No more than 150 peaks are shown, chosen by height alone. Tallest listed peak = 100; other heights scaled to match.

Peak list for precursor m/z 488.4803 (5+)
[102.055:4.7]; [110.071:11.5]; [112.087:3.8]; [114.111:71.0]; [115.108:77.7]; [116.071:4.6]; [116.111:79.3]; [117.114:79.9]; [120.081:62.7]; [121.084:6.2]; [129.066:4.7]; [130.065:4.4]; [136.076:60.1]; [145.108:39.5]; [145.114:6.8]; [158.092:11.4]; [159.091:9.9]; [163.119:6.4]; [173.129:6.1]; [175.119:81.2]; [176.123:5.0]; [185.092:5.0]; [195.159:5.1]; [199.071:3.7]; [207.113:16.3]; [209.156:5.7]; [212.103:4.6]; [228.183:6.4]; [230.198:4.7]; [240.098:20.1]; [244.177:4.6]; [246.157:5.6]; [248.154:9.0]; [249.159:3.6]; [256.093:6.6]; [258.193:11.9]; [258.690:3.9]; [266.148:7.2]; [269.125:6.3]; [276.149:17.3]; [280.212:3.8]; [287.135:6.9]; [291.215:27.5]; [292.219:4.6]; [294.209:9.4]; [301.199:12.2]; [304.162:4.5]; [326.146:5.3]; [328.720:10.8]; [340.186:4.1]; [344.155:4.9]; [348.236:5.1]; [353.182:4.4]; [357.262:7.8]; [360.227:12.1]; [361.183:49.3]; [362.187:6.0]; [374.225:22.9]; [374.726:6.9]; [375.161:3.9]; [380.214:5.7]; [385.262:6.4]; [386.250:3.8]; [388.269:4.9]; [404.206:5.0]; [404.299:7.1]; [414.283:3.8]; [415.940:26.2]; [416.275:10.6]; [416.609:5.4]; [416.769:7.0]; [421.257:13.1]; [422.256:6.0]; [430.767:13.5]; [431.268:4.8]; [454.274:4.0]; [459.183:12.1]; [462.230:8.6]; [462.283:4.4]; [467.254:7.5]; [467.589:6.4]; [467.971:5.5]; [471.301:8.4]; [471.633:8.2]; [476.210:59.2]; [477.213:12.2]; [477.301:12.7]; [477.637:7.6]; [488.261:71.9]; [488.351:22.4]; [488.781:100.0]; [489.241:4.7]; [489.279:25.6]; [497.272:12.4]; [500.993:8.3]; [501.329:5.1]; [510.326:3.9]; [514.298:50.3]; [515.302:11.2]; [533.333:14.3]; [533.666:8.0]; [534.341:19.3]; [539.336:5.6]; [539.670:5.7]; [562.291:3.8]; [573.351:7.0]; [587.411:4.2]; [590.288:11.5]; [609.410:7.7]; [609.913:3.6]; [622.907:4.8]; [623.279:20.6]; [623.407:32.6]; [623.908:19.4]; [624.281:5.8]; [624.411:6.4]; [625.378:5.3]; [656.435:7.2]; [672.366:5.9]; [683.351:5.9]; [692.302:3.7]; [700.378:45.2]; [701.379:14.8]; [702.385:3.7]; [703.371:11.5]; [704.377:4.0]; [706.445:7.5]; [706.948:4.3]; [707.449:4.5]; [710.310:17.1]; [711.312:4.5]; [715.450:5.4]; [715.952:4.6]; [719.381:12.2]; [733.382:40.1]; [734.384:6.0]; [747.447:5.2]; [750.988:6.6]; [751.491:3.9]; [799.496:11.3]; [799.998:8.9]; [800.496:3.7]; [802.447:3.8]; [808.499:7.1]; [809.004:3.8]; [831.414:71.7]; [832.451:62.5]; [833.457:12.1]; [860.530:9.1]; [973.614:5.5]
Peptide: [iTRAQ4plex]-K[iTRAQ4plex]VAC[Carbamidomethyl]LIK[iTRAQ4plex]PSVSISFN[Deamidated]GER
Probability: 99%
Alternatives: none in contention
Modifications: an iTRAQ 4-plex tag on the N-terminus, an iTRAQ 4-plex tag on K1, carbamidomethylation on C4, an iTRAQ 4-plex tag on K7 and deamidation on N15
Molecular formula: C100[13C]9H184N27[15N]3O30S
Monoisotopic mass: 2437.3728 Da
Precursor mass error: -3.2 ppm
Bond coverage: 16 of 17
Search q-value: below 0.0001
Neutral mass: 2437.365 Da
Fragment annotation:
ion	m/z
imm(E)	102.06
imm(R-NH3)	112.09
reporter ion	114.11
reporter ion	115.11
reporter ion	116.11
reporter ion	117.11
imm(F)	120.08
imm(F) M+1	121.08
whole tag	145.11
y1-NH3	158.09
y1	175.12
y1 M+1	176.12
b1^2	209.16
b2^2	258.69
y2-NH3	287.14
b3^2	294.21
y2	304.16
y3-NH3	344.16
y3	361.18
y3 M+1	362.19
b4^2	374.23
b4^2 M+1	374.73
b7^3	415.94
b7^3 M+1	416.28
b7^3 M+2	416.61
b5^2	430.77
b5^2 M+1	431.27
y4-NH3	459.18
y4	476.21
y4 M+1	477.21
b9^3	477.30
b9^3 M+1	477.64
b10^3	510.33
b11^3	539.34
b11^3 M+1	539.67
b3	587.41
y5	623.28
b7^2	623.41
b7^2 M+1	623.91
y5 M+1	624.28
b7^2 M+2	624.41
y6-H2O	692.30
b9-H2O^2	706.45
b9-H2O^2 M+1	706.95
b9-H2O^2 M+2	707.45
y6	710.31
y6 M+1	711.31
b9^2	715.45
b9^2 M+1	715.95
b4	747.45
b11-H2O^2	799.50
b11-H2O^2 M+1	800.00
b11-H2O^2 M+2	800.50
b11^2	808.50
b11^2 M+1	809.00
b5	860.53
b6	973.61

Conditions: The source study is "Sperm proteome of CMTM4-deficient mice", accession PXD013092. Material from Mus musculus was analysed. Conditions of this sample: material: sperm; itraq mix: Cmtm4 knockout and wild type. The protein sample was treated with trypsin for digestion. Instrument used: Q Exactive.